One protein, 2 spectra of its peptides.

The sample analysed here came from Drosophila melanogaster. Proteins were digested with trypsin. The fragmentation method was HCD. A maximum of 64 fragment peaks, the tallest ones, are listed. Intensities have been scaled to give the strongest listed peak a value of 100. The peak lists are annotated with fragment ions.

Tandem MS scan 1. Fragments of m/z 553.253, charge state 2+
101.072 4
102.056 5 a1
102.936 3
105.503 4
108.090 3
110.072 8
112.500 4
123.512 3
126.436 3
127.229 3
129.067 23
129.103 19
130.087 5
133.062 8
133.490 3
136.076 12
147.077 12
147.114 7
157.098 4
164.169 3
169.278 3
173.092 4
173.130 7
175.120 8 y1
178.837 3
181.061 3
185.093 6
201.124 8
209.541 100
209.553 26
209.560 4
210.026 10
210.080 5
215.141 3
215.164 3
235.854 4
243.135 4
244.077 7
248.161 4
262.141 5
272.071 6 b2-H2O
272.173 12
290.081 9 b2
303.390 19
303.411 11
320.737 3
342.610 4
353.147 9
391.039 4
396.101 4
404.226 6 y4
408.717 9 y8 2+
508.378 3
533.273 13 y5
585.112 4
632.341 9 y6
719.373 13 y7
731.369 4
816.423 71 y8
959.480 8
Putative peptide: EC[Carbamidomethyl]PSVESAAR - 99%

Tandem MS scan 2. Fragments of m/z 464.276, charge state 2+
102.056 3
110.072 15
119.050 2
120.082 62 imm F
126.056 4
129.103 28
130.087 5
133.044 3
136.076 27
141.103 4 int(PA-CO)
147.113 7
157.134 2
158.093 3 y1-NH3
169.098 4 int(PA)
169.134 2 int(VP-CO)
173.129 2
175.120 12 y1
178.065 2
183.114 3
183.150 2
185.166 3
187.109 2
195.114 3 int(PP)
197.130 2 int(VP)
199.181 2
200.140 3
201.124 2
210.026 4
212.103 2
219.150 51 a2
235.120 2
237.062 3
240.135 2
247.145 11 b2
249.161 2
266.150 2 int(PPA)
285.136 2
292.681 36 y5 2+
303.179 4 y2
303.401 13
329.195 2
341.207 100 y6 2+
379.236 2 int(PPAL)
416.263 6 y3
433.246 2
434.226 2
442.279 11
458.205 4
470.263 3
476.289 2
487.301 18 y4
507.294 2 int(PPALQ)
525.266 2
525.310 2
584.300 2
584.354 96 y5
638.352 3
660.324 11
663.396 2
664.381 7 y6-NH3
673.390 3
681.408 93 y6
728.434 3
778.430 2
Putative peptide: FVPPALQR - 99%

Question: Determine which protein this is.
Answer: NAD(P)H-hydrate epimerase (Naxe, Q9W2Y3).

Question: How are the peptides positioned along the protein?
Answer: ECPSVESAAR (110-119), FVPPALQR (205-212).

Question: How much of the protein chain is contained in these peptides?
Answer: In residues: 18 of 230, or 8%.